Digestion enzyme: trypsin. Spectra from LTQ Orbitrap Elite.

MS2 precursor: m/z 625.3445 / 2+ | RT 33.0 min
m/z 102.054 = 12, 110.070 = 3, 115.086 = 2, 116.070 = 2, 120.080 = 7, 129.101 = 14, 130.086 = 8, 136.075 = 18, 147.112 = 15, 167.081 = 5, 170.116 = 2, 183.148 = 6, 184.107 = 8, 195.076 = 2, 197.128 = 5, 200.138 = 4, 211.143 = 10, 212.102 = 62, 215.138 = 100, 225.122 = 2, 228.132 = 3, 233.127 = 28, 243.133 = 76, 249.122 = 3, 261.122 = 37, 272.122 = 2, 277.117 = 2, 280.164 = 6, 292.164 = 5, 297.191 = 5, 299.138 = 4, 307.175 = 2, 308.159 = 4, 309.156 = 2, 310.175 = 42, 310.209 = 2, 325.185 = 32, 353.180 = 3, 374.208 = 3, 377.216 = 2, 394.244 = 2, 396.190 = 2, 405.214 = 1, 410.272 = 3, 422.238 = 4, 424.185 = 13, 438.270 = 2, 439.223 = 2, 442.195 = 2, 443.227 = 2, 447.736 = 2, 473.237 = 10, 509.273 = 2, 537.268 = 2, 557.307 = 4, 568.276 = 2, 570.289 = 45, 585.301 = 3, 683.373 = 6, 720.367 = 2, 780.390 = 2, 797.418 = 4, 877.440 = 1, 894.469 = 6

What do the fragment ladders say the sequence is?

With a charge of 2+, the precursor at m/z 625.3445 amounts to 1248.674 Da as a neutral molecule.

We read the y series from the C-terminus, starting from water plus a proton (19.018):
y1 147.112: +128.094 = K
y2 310.175: +163.063 = Y
y3 473.237: +163.062 = Y
y4 570.289: +97.052 = P
y5 683.373: +113.084 = L/I
y6 797.418: +114.045 = N
y7 894.469: +97.051 = P
Gap from the last y ion to MH+: 355.21 = unidentified residues

Combined: <355.21>PNLPYYK. These steps give only the mass of each gap. Read L as L or I.

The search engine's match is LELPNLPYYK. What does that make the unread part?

LEL weighs 355.211, for the gap of 355.21.
The whole peptide comes to 1248.675 Da, against 1248.674 measured.

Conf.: 0.99
Peaks accounted for: 102.054 immonium E | 129.101 y1-H2O | 130.086 y1-NH3 | 136.075 immonium Y | 147.112 y1 | 183.148 internal-LP-CO | 184.107 internal-PN-CO | 200.138 internal-NL-CO | 211.143 internal-LP | 212.102 internal-PN | 215.138 a2 | 225.122 b2-H2O | 228.132 internal-NL | 233.127 internal-PY-CO | 243.133 b2 | 261.122 internal-PY | 292.164 y2-H2O | 310.175 y2 | 325.185 internal-LPN | 374.208 internal-LPY | 422.238 internal-PNLP | 424.185 internal-PYY | 438.270 internal-LPNL | 439.223 y7-NH3²⁺ | 447.736 y7²⁺ | 473.237 y3 | 537.268 internal-LPYY | 570.289 y4 | 585.301 internal-PNLPY | 683.373 y5 | 780.390 y6-NH3 | 797.418 y6 | 877.440 y7-NH3 | 894.469 y7